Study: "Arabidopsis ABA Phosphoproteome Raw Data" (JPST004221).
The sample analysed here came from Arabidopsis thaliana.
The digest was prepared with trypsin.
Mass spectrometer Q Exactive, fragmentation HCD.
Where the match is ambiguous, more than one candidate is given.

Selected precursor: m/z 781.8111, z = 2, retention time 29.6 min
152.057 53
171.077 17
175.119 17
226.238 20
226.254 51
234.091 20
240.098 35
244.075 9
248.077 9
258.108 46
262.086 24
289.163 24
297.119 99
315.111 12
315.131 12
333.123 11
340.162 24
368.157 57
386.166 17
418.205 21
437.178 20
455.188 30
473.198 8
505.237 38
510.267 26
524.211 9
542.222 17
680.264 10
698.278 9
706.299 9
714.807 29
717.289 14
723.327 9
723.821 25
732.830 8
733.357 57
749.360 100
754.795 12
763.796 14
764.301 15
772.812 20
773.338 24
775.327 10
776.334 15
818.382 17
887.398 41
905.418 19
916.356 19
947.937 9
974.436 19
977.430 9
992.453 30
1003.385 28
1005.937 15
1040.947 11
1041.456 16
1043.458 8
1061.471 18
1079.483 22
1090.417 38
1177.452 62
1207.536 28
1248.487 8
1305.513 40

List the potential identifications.
EQGASSSS(ph)PFSENR
Confidence: 99%
Also possible: n/a

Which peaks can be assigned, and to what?
- y1, 175.119
- y2, 289.163
- y3, 418.205
- y4, 505.237
- y6, 749.360
- y7, 916.356
- y8, 1003.385
- y9, 1090.417
- y10, 1177.452
- y11, 1248.487
- y12, 1305.513
- y13²⁺, 717.289
- b2, 258.108
- b3, 315.131
- b4, 386.166
- b5, 473.198
- y7-H3PO4, 818.382
- y8-H3PO4, 905.418
- y9-H3PO4, 992.453
- y10-H3PO4, 1079.483
- y12-H3PO4, 1207.536
- b2-H2O, 240.098
- b3-H2O, 297.119
- b4-H2O, 368.157
- b5-H2O, 455.188
- b6-H2O, 542.222
- precursor-H3PO4²⁺, 732.830
- precursor-H2O²⁺, 772.812

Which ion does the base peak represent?
The ion y6 gives the peak at m/z 749.360; it corresponds to the last 6 residues (PFSENR), charge 1+.